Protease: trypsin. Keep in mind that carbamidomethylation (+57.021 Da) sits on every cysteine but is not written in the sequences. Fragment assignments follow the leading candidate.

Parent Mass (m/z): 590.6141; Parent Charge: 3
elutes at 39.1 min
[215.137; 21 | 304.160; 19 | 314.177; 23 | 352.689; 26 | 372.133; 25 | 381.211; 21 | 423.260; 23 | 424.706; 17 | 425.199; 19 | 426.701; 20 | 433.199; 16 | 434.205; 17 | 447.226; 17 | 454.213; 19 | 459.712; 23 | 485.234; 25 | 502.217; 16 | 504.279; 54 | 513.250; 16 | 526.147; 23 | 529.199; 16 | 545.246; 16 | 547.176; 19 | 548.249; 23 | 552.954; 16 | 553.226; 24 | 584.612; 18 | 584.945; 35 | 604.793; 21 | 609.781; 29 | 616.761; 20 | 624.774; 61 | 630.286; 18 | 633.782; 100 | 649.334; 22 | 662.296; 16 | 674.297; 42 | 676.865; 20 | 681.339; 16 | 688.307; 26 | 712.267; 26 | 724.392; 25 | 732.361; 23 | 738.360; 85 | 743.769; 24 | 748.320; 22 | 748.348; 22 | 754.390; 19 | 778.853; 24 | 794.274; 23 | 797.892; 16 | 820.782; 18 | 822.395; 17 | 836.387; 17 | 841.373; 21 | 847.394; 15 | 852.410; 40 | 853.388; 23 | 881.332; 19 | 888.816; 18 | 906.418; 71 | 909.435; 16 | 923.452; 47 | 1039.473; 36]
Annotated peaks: y3 423.260 | y7^2 426.701 | b8^2 459.712 | b4 504.279 | b10^2 545.246 | precursor-H2O^3 584.612 | precursor-NH3^3 584.945 | b11^2 609.781 | y11-H2O^2 624.774 | y11^2 633.782 | b12^2 674.297 | y5 681.339 | b6 732.361 | y6 738.360 | b7 847.394 | y7 852.410 | y8-NH3 906.418 | y8 923.452
Putative IDs:
1. VKFEPMDANGEELYK (99%)
Monoisotopic mass: 1768.8342 Da; Cleavages seen: 8 of 14; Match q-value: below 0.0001; Neutral mass: 1768.820 Da; Stretches of unproven order: V1-E4, P5-M6, L13-K15